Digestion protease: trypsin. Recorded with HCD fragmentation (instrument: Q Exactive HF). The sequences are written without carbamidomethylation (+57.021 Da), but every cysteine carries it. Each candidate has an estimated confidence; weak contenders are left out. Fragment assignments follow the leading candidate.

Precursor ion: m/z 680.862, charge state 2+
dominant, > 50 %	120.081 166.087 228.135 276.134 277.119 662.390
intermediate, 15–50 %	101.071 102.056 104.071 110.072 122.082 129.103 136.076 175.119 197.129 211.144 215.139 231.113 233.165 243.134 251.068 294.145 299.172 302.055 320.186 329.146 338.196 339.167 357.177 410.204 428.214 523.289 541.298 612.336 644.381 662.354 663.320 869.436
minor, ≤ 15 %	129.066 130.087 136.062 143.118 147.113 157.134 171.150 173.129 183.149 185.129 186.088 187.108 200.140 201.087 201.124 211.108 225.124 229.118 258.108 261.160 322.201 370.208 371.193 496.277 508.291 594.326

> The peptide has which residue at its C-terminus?
Phenylalanine, written F.

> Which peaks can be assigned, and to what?
166.087 [y1 +F], 294.145 [y2 +Q], 243.134 [b2 +EL], 357.177 [b3 +N], 428.214 [b4 +A], 541.298 [b5 +L], 612.336 [b6 +A], 869.436 [b8 +EQ], 276.134 [y2-H2O], 277.119 [y2-NH3], 225.124 [b2-H2O], 339.167 [b3-H2O], 410.204 [b4-H2O], 523.289 [b5-H2O], 594.326 [b6-H2O], 102.056 [a1], 215.139 [a2], 299.172 [internal LNA], 329.146 [internal AEQ], 370.208 [internal NALA], 101.071 [imm Q], 120.081 [imm F]

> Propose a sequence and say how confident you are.
ELNALAEQVVQF
Confidence: very high, 99%

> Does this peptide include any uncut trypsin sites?
No missed cleavages.

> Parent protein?
Serpin-Z4 (PAZ1, P06293, Hordeum vulgare), residues 77 to 88.

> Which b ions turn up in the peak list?
b2, b3, b4, b5, b6 and b8.